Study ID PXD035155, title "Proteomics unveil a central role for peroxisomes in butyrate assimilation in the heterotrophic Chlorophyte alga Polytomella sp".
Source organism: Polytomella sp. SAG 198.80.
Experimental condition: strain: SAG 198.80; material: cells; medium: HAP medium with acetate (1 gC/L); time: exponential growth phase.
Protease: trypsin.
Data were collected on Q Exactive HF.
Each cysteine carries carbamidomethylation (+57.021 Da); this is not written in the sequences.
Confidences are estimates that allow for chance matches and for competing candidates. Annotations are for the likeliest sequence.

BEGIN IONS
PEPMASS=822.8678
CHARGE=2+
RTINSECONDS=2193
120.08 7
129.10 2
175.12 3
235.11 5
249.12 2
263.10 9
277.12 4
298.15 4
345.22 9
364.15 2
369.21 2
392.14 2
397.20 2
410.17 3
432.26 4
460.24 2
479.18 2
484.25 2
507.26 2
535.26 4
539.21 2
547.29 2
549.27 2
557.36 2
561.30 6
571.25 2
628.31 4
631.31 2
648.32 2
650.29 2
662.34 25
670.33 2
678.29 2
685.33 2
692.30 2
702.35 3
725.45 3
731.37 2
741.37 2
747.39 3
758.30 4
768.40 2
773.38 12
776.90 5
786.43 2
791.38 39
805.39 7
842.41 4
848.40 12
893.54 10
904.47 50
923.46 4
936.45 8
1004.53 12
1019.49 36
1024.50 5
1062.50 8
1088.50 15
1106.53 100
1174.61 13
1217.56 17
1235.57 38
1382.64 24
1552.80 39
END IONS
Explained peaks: 175.12 is y1 | 345.22 is y3 | 460.24 is y4 | 561.30 is y5 | 662.34 is y6 | 791.38 is y7 | 904.47 is y8 | 1019.49 is y9 | 1106.53 is y10 | 1235.57 is y11 | 1382.64 is y12 | 263.10 is b2 | 410.17 is b3 | 539.21 is b4 | 773.38 is y7-H2O | 1217.56 is y11-H2O | 235.11 is a2 | 249.12 is internal-FE-CO | 277.12 is internal-FE | 392.14 is internal-DFE | 479.18 is internal-DFES | 120.08 is imm. F
Putative peptide: FDFESDLETTDAVR (99%)
Elemental formula: C71H105N17O28; Monoisotopic mass: 1643.7315 Da; Precursor error: -6.3 ppm; Explained intensity: 65%; Bond coverage: 11 of 13; Observed mass: 1643.721 Da